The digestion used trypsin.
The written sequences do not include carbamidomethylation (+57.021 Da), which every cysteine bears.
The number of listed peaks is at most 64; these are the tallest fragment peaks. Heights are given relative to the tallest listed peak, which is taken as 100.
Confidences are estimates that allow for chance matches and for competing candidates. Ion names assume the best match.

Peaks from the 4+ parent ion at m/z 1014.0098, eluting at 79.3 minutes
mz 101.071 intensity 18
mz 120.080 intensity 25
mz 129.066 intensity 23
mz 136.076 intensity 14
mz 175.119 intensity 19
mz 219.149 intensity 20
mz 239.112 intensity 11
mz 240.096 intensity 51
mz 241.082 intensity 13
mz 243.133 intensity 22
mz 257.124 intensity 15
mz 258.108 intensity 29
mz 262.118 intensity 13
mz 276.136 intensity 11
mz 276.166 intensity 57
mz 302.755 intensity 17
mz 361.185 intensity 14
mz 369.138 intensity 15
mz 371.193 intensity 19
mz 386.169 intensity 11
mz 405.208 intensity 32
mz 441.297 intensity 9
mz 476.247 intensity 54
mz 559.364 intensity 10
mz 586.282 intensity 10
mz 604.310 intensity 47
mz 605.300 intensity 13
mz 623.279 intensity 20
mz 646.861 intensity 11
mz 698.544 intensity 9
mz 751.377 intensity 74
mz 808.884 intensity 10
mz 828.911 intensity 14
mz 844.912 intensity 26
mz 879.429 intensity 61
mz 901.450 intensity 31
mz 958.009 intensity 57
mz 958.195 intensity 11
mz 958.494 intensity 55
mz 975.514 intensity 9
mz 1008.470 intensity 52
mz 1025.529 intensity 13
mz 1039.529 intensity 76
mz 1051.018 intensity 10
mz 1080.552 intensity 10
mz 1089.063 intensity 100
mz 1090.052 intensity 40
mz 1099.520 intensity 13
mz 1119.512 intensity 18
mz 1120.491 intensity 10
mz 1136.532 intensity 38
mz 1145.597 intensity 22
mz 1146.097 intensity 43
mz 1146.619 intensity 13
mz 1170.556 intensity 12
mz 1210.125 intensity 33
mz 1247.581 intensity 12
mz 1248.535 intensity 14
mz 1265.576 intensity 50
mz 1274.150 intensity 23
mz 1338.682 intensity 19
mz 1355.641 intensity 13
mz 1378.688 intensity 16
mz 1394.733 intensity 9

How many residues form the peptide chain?
Its length is 34 residues.

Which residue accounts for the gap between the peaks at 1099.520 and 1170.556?
A gap of 71.036 fits alanine (A), residue mass 71.037.

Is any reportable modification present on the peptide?
Modifications to report: none.

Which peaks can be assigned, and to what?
{"y1+": 175.12, "y2+": 276.17, "y3+": 405.21, "y4+": 476.25, "y5+": 604.31, "y6+": 751.38, "y7+": 879.43, "y8+": 1008.47, "y9+": 1136.53, "y10+": 1265.58, "b3+": 361.19, "b5+": 623.28, "b9+": 1099.52, "b10+": 1170.56, "b12+": 1355.64, "b15++": 844.91, "b16++": 901.45, "b17++": 958.01, "b18++": 1039.53, "b19++": 1089.06, "b20++": 1145.60, "b21++": 1210.13, "b22++": 1274.15, "b24++": 1394.73, "y9-NH3+": 1119.51, "y10-H2O+": 1247.58, "y10-NH3+": 1248.54, "y13-H2O++": 808.88, "b19-NH3++": 1080.55, "a2+": 219.15, "internal EQ-H2O": 240.10, "internal EI": 243.13, "internal QQ": 257.12, "internal EQ": 258.11, "internal FN": 262.12, "internal QF": 276.14, "internal LEQ": 371.19, "internal EQQ": 386.17, "imm. Q": 101.07, "imm. F": 120.08, "imm. Y": 136.08, "b20++ isotope": 1146.10}

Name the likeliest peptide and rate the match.
VFNFDPHEIAANPVHLLYVLEQQIEQEQFQAETR
Confidence: 99%

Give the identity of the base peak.
m/z: 1089.063 | Ion: b19++ | Description: the first 19 residues (VFNFDPHEIAANPVHLLYV), charge 2+

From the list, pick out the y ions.
y1, y2, y3, y4, y5, y6, y7, y8, y9 and y10.

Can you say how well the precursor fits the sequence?
m/z (calc) = 1014.0090; error = +0.8 ppm.

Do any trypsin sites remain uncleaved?
None were missed.